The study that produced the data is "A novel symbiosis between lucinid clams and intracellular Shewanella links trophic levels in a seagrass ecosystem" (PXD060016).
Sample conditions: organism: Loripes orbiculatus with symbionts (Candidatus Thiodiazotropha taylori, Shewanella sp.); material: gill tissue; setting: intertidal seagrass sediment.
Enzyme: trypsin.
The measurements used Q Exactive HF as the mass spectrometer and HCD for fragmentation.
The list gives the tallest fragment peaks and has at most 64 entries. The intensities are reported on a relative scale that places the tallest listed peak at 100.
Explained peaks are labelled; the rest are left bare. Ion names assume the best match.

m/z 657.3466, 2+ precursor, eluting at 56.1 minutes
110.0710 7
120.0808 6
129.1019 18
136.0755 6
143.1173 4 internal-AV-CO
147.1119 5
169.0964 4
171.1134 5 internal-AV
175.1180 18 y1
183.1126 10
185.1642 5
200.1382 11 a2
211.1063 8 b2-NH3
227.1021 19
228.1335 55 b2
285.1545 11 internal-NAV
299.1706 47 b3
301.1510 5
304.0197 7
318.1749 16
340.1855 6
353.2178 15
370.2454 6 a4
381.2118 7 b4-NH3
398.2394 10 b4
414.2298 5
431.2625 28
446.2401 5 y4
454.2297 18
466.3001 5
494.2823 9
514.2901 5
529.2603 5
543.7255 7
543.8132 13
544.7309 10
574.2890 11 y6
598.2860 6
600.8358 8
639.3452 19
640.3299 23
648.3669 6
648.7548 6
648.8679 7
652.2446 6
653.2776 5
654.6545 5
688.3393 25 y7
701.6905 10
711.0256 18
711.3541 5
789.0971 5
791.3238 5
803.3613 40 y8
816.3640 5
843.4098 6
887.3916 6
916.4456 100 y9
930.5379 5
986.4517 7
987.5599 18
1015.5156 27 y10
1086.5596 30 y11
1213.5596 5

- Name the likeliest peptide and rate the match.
  LNAVLDNGAAAER - firm, 99%